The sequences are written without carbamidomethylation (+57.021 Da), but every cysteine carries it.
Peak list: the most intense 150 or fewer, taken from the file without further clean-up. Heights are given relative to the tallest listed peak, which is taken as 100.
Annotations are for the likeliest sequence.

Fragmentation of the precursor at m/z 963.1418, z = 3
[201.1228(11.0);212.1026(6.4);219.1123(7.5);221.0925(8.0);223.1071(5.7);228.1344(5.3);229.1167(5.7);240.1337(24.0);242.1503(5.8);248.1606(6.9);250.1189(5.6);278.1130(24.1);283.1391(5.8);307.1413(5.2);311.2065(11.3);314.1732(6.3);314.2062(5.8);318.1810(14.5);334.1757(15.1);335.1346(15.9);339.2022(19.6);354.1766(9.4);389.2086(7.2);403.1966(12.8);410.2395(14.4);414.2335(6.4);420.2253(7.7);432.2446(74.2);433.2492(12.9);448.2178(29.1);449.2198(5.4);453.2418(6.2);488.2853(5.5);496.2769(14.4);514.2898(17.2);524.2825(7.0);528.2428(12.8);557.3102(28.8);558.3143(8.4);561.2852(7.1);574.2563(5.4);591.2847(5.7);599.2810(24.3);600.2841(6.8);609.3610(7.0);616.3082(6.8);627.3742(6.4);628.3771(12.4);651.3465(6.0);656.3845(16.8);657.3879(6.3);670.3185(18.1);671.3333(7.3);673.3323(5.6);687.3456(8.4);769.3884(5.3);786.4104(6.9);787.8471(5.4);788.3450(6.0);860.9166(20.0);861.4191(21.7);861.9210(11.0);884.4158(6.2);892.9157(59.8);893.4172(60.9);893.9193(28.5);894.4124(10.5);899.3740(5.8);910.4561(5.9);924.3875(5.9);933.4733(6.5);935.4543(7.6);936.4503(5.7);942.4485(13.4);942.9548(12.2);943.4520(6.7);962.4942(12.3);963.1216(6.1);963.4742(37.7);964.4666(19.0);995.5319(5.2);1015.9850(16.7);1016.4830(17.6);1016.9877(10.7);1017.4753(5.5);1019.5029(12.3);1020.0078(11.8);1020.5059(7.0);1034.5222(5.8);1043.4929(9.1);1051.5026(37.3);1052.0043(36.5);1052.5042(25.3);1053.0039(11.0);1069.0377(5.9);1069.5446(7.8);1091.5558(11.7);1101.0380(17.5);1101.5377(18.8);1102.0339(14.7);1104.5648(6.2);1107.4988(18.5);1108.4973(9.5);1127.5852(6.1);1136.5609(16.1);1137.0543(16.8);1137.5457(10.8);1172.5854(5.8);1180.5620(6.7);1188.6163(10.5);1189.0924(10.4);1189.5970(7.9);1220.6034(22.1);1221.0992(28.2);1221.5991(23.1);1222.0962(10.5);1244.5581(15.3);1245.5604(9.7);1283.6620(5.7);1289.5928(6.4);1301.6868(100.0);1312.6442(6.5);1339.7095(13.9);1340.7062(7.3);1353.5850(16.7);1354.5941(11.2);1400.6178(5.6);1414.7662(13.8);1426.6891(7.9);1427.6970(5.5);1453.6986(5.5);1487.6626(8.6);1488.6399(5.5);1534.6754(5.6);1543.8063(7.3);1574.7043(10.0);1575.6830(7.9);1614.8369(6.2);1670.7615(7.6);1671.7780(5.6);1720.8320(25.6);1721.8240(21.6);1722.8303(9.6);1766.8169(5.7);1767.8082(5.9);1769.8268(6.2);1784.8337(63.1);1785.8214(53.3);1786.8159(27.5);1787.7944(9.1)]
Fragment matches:
| m/z | ion |
|---|---|
| 248.16 | y2 +TK |
| 432.24 | y4 +PS |
| 561.29 | y5 +E |
| 935.45 | y8 +NM(ox)L |
| 1107.50 | y10 +GD |
| 1244.56 | y11 +H |
| 1487.66 | y13 +GW |
| 787.85 | y14(2+) +S |
| 1784.83 | y16 +PI |
| 892.92 | y16(2+) |
| 942.45 | y17(2+) +V |
| 1015.99 | y18(2+) +F |
| 1051.50 | y19(2+) +A |
| 1101.04 | y20(2+) +V |
| 1136.56 | y21(2+) +A |
| 1220.60 | y23(2+) +PA |
| 334.18 | b3 +IGY |
| 448.22 | b4 +N |
| 616.31 | b6 +PA |
| 687.35 | b7 +A |
| 786.41 | b8 +V |
| 414.23 | y4-H2O |
| 1043.49 | y10-CH4SO |
| 1180.56 | y11-CH4SO |
| 1670.76 | y15-NH3 |
| 1720.83 | y16-CH4SO |
| 1766.82 | y16-H2O |
| 860.92 | y16-CH4SO(2+) |
| 910.46 | y17-CH4SO(2+) |
| 1019.50 | y19-CH4SO(2+) |
| 1069.04 | y20-CH4SO(2+) |
| 528.24 | b5-NH3 |
| 599.28 | b6-NH3 |
| 670.32 | b7-NH3 |
| 769.39 | b8-NH3 |
| 420.23 | a4 |
| 201.12 | int IS |
| 212.10 | int NP |
| 219.11 | int AF |
| 221.09 | int GY |
| 240.13 | int PAA |
| 242.15 | int AAV |
| 250.12 | int YN-CO |
| 278.11 | int YN |
| 283.14 | int NPA |
| 318.18 | int VAF |
| 335.13 | int GYN |
| 339.20 | int PAAV |
| 354.18 | int NPAA |
| 410.24 | int PAAVA |
| 557.31 | int PAAVAF |
| 433.25 | y4 isotope |
| 449.22 | b4 isotope |
| 558.31 | int PAAVAF isotope |
| 600.28 | b6-NH3 isotope |
| 788.35 | y14(2+) isotope |
| 861.42 | y16-CH4SO(2+) isotope |
| 861.92 | y16-CH4SO(2+) 2nd isotope |
| 893.42 | y16(2+) isotope |
| 893.92 | y16(2+) 2nd isotope |
| 936.45 | y8 isotope |
| 942.95 | y17(2+) isotope |
| 943.45 | y17(2+) 2nd isotope |
| 1016.48 | y18(2+) isotope |
| 1016.99 | y18(2+) 2nd isotope |
| 1020.01 | y19-CH4SO(2+) isotope |
| 1020.51 | y19-CH4SO(2+) 2nd isotope |
| 1052.00 | y19(2+) isotope |
| 1052.50 | y19(2+) 2nd isotope |
| 1053.00 | y19(2+) 3rd isotope |
| 1069.54 | y20-CH4SO(2+) isotope |
| 1101.54 | y20(2+) isotope |
| 1102.03 | y20(2+) 2nd isotope |
| 1108.50 | y10 isotope |
| 1137.05 | y21(2+) isotope |
| 1221.10 | y23(2+) isotope |
| 1221.60 | y23(2+) 2nd isotope |
| 1222.10 | y23(2+) 3rd isotope |
| 1245.56 | y11 isotope |
| 1671.78 | y15-NH3 isotope |
| 1721.82 | y16-CH4SO isotope |
| 1722.83 | y16-CH4SO 2nd isotope |
| 1767.81 | y16-H2O isotope |
Putative peptide: IGYNPAAVAFVPISGWHGDNM(ox)LEPSTK
Reliability: confident
Modified residues: oxidation on M21; Intensity explained: 64%; Backbone bonds with an ion: 16 of 26; Precursor neutral mass: 2886.404 Da; Residues whose order the peaks leave open: I1-Y3, P5-A6, P12-I13, G15-W16, G18-D19, N20-L22, P24-S25, T26-K27

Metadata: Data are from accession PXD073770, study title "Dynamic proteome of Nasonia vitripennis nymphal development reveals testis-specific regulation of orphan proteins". Sample: Nasonia vitripennis. Digestion of the proteins employed trypsin. Acquisition instrument: Q Exactive HF.